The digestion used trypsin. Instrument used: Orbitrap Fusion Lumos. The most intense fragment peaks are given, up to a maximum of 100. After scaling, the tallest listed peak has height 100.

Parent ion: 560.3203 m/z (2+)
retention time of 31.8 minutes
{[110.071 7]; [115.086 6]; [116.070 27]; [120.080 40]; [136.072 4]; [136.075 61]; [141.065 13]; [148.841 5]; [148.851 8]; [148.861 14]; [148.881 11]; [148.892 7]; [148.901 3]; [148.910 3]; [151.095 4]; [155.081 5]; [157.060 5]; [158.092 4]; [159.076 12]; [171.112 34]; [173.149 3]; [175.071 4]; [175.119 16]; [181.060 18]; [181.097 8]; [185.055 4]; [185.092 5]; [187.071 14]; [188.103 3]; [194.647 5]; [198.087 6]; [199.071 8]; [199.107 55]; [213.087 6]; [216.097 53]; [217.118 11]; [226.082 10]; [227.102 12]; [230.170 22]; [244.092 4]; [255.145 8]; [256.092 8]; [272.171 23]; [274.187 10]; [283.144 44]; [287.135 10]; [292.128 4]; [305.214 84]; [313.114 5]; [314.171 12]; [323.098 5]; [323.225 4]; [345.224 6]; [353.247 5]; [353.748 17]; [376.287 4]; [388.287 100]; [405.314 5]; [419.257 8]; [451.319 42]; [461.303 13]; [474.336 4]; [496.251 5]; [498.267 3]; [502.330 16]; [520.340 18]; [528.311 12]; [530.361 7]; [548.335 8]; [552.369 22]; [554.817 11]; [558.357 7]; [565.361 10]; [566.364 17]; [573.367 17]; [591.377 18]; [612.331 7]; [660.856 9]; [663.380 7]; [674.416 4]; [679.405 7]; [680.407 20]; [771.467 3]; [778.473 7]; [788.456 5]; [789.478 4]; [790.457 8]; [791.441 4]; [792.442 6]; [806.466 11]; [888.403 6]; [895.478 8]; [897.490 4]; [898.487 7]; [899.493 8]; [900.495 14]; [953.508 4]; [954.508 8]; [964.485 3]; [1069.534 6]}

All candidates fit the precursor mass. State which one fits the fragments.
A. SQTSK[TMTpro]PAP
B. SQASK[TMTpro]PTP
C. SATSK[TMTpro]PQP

The answer is B. Matched fragment ions of the b and y series: 2 for A, 6 for B and 2 for C.

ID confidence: good, 95%
Fragment ions: y1 116.07, a2 188.10, b2-H2O 198.09, b2-NH3 199.07, y2-H2O 199.11, b2 216.10, y2 217.12, b3 287.14, tag ion 305.21, y3 314.17, a5 778.47, b5-H2O 788.46, b5 806.47